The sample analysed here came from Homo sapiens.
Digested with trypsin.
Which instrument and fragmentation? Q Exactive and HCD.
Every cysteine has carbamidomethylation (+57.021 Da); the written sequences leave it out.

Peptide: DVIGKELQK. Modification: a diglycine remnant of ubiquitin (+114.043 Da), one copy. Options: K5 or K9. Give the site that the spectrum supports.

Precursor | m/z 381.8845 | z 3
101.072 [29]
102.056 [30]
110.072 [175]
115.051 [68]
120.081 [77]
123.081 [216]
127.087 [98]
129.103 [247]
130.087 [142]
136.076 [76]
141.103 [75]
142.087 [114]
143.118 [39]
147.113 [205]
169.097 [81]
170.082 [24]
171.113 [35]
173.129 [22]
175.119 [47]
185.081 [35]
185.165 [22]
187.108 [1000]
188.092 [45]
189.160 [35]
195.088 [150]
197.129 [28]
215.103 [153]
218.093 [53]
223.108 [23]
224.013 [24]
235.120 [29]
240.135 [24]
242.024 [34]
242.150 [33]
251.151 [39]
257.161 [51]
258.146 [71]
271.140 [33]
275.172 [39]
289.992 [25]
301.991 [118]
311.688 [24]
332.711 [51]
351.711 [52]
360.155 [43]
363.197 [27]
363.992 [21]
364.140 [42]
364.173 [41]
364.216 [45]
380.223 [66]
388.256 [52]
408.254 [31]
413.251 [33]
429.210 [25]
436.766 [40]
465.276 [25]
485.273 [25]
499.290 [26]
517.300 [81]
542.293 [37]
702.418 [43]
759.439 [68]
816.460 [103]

Putting the modification on K5 matches y1 at 147.113, y3 at 388.256 and y4 at 517.300; putting it on K9 does not. The site of modification is K5; the peptide is DVIGK(gg)ELQK.

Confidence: 0.99
Peak labels: y1 = 147.113, y2 = 275.172, y3 = 388.256, y4 = 517.300, y5 = 759.439, y5++ = 380.223, y6 = 816.460, y7++ = 465.276, b2 = 215.103, y1-H2O = 129.103, y1-NH3 = 130.087, y2-H2O = 257.161, y2-NH3 = 258.146, y4-H2O = 499.290, a2 = 187.108, internal IG-CO = 143.118, internal IG = 171.113, internal LQ = 242.150, internal IGK(gg) = 413.251, internal GK(gg)E = 429.210, internal K(gg)EL = 485.273, internal IGK(gg)E = 542.293, immonium Q = 101.072, immonium E = 102.056